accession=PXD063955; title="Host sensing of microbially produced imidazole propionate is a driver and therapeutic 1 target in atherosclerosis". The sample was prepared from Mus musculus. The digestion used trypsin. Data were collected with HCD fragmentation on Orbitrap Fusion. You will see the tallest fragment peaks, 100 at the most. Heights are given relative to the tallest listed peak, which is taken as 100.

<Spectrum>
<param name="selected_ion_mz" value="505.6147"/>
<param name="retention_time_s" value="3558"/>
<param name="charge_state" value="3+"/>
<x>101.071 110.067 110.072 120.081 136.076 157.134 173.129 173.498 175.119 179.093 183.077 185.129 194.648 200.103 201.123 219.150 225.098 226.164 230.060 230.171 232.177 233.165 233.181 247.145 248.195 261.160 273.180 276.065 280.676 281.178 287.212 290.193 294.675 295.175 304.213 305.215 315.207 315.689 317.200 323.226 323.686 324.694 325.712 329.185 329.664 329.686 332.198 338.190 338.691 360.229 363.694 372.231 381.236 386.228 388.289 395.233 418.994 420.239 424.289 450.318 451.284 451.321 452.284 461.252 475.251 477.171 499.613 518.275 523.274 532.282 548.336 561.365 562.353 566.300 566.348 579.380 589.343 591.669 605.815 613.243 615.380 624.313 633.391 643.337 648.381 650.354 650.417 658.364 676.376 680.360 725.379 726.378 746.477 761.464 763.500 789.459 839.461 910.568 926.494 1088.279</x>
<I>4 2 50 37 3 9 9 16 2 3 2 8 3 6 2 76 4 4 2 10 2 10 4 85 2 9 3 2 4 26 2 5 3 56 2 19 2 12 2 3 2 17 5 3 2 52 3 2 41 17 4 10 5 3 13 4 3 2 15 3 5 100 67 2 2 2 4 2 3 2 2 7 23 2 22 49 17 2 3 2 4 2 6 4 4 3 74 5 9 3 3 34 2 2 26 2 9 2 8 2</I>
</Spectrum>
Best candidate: (tmtpro)-FHSLC(cam)DK(tmtpro) 98%
Mods: a TMTpro tag on the N-terminus, carbamidomethylation on C5 and a TMTpro tag on K7 | Elemental formula: C55[13C]14H109N13[15N]4O18S | Error: +0.9 ppm | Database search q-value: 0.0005 | Protein: Thioredoxin (Txn, P10639) | Protein positions: 42-48 | Specificity: one end was not made by the enzyme
Marked peaks: 110.07 -> imm H, 120.08 -> imm F, 173.13 -> int(SL-CO), 201.12 -> int(SL), 225.10 -> int(HS), 226.16 -> y1++, 276.07 -> int(C(cam)D), 295.18 -> b2++, 305.22 -> tag ion, 329.69 -> b3-H2O++, 338.69 -> b3++, 363.69 -> y3++, 386.23 -> b4-H2O++, 395.23 -> b4++, 420.24 -> y4++, 424.29 -> a1+, 451.32 -> y1+, 452.28 -> b1+, 475.25 -> b5++, 499.61 -> parent-H2O+++, 523.27 -> y6-H2O++, 532.28 -> y6++, 548.34 -> y2-H2O+, 566.35 -> y2+, 589.34 -> b2+, 648.38 -> a3+, 658.36 -> b3-H2O+, 676.38 -> b3+, 726.38 -> y3+, 761.46 -> a4+, 789.46 -> b4+, 839.46 -> y4+, 926.49 -> y5+